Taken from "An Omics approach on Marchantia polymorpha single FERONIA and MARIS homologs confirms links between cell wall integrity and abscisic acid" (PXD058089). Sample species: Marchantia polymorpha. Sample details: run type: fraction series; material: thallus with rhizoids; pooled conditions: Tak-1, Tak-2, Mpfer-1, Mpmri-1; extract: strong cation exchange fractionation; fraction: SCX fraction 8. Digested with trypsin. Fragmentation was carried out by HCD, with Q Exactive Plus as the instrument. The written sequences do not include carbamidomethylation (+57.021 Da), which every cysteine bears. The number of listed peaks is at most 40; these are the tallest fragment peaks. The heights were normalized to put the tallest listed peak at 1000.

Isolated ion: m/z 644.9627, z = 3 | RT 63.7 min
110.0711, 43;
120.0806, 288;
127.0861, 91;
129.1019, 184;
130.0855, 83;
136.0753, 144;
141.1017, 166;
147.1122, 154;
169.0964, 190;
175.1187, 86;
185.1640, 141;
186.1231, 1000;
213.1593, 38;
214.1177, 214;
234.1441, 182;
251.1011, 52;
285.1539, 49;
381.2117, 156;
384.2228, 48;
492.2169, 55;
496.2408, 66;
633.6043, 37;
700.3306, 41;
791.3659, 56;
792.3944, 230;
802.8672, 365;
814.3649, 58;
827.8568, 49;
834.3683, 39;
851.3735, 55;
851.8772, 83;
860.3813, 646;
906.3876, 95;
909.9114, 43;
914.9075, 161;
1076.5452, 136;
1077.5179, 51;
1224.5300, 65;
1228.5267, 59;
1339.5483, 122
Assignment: NVDGYRPTTDNGFDFSK (99%)
Mods: none
Formula: C84H121N23O30
Monoisotopic mass: 1931.8650 Da
Precursor mass error: +0.7 ppm
Intensity explained: 66%
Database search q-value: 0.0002
Protein: Alkaline/neutral invertase (AXG93_2528s2080, A0A176WNW2)
Residues: 23-39
Protein's organism: Marchantia polymorpha
Precursor neutral mass: 1931.866 Da
Peak assignments: 186.1231 -> a2 | 860.3813 -> y15++ | 802.8672 -> y14++ | 120.0806 -> imm F | 214.1177 -> b2 | 129.1019 -> y1-H2O | 234.1441 -> y2 | 381.2117 -> y3 | 147.1122 -> y1 | 136.0753 -> imm Y | 130.0855 -> y1-NH3 | 851.8772 -> y15-H2O++ 13C | 496.2408 -> y4 | 814.3649 -> y7 | 851.3735 -> y15-H2O++ | 492.2169 -> int(DGYR) | 909.9114 -> y16++ | 700.3306 -> y6